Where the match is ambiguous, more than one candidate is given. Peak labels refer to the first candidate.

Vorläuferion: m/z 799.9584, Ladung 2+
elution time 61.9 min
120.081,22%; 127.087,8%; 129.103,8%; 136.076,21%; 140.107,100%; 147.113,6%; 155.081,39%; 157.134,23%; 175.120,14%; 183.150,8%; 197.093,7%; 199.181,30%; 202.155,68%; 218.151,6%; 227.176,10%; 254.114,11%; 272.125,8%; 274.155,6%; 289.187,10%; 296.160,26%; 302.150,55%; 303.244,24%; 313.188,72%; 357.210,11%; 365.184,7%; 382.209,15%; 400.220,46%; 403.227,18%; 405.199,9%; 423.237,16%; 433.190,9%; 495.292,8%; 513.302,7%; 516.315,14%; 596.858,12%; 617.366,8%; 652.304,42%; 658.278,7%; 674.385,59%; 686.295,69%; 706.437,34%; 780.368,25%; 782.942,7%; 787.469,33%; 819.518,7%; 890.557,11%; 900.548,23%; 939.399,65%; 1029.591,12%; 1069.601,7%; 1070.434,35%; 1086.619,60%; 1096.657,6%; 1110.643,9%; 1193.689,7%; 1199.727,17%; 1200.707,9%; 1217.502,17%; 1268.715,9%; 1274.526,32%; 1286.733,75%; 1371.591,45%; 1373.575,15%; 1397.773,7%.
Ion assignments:
mz,ion
1286.73,y13
313.19,b2
1086.62,y11
674.39,y7
400.22,b3
787.47,y8
296.16,b2-NH3
157.13,a1
900.55,y9
403.23,y4
382.21,b3-H2O
516.32,y5
1029.59,y10
289.19,y3
1268.72,y13-H2O
617.37,y6
129.10,y1-H2O
495.29,b4-H2O
1069.60,y11-NH3
513.30,b4
1397.77,y14-NH3
218.15,y2
147.11,y1
Ranked matches: {"K(+56.03)QSLGELIGTLNAAK": 0.90}
PTMs: propionylation on K1
Monoisotopic mass: 1597.9039 Da
Matched intensity: 37%
Bonds covered: 13 of 14
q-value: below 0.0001
Species: Homo sapiens
Neutral mass: 1597.902 Da

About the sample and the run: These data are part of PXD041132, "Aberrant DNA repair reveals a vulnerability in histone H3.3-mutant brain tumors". Sample origin: Homo sapiens. Protease: trypsin. Run on Q Exactive HF, fragmented with HCD.